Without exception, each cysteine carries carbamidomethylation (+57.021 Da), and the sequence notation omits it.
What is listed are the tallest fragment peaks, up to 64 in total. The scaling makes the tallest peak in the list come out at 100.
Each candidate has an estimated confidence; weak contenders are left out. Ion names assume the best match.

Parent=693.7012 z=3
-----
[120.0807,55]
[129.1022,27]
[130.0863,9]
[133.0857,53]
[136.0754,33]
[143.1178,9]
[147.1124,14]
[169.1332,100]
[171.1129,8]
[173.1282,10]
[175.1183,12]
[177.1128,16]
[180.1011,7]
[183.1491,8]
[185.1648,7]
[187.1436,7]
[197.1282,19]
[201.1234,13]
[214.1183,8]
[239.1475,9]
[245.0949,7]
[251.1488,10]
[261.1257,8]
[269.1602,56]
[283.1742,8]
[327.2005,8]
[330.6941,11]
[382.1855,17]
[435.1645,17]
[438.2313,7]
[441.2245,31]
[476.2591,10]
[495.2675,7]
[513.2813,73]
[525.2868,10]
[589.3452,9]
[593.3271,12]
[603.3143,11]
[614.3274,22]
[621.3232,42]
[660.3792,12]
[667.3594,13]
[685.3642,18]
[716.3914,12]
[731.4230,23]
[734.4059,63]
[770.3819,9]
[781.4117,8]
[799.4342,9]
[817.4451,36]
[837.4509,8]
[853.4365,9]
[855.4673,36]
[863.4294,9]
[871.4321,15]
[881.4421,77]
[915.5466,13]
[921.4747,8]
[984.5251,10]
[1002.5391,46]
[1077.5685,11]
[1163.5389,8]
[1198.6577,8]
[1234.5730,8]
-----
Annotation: 269.1602 (y2), 513.2813 (y4), 614.3274 (y5), 685.3642 (y6), 855.4673 (y8), 1002.5391 (y9), 1198.6577 (y11), 621.3232 (b5), 734.4059 (b6), 881.4421 (b7), 441.2245 (b7^2), 1077.5685 (b9), 251.1488 (y2-H2O), 495.2675 (y4-H2O), 667.3594 (y6-H2O), 984.5251 (y9-H2O), 603.3143 (b5-H2O), 716.3914 (b6-H2O), 817.4451 (b7-CH4SO), 863.4294 (b7-H2O), 593.3271 (a5), 143.1178 (internal-GI-CO), 169.1332 (internal-PV-CO), 171.1129 (internal-GI), 173.1282 (internal-TV-CO), 197.1282 (internal-PV), 201.1234 (internal-TV), 245.0949 (internal-M(ox)P), 261.1257 (internal-IM(ox)), 382.1855 (internal-PFH), 120.0807 (Imm-F), 136.0754 (Imm-Y)
Best match: KYETVIM(ox)PVFGIATPFHI
Probability: 99%
Chemical formula: C100H151N21O25S
Monoisotopic mass: 2078.0911 Da
Mass error: -4.5 ppm
Matched intensity: 69%
Species: Homo sapiens
Neutral mass: 2078.082 Da

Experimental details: Organism of origin: Homo sapiens. Sample conditions: run type: fraction series; strain: HEK293; material: cells; dose: 250 µg peptide; fraction: 06. Fragmentation | HCD.